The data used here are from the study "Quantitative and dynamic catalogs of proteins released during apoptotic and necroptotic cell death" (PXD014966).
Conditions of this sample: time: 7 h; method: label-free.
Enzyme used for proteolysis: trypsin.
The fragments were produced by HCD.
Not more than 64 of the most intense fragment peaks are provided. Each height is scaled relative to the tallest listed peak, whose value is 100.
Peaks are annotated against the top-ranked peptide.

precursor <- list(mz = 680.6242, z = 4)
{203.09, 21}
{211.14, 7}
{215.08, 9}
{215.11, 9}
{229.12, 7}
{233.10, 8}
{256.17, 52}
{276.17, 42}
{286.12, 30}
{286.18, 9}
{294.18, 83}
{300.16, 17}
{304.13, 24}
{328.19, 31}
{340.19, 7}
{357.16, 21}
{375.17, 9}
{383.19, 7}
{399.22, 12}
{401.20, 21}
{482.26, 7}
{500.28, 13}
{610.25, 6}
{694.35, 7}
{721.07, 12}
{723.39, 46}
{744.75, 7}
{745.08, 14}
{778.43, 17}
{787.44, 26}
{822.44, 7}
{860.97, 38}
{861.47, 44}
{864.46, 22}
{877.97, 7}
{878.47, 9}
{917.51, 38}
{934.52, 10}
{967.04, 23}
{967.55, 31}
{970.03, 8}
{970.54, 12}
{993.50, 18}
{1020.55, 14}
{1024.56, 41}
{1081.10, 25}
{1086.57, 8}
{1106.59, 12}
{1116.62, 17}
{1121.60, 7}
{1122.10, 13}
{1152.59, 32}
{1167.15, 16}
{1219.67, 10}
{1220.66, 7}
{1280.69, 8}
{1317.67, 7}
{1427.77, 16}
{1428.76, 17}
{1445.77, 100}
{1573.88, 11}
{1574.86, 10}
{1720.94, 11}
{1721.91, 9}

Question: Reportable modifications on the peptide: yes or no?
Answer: The answer is no.

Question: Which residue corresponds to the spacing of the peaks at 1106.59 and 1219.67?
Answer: The spacing comes out at 113.08. That corresponds to leucine or isoleucine (L/I), residue mass 113.08.

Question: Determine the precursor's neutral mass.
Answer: 2718.468 Da, obtained as 4 × (m/z − 1.00728).

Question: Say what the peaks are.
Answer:
294.18 → y2+
694.35 → y5+
864.46 → y7+
993.50 → y8+
1106.59 → y9+
1219.67 → y10+
1445.77 → y12+
723.39 → y12++
1573.88 → y13+
787.44 → y13++
1720.94 → y14+
860.97 → y14++
917.51 → y15++
967.04 → y16++
1024.56 → y17++
1081.10 → y18++
721.07 → y18+++
1116.62 → y19++
744.75 → y19+++
1167.15 → y20++
778.43 → y20+++
256.17 → b3+
276.17 → y2-H2O+
1427.77 → y12-H2O+
203.09 → internal-AM
229.12 → internal-LD
233.10 → internal-MT
286.12 → internal-AMT-H2O
286.18 → internal-TAL
300.16 → internal-ALD
304.13 → internal-AMT
328.19 → internal-LDV
340.19 → internal-PEL
375.17 → internal-AMTA
399.22 → internal-ALDV
401.20 → internal-TALD
745.08 → y19+++ isotope
861.47 → y14++ isotope
967.55 → y16++ isotope

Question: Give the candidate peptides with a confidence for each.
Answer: ALAMTALDVIFKPELLEGIREDFK - 99%

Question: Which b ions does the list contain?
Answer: b3.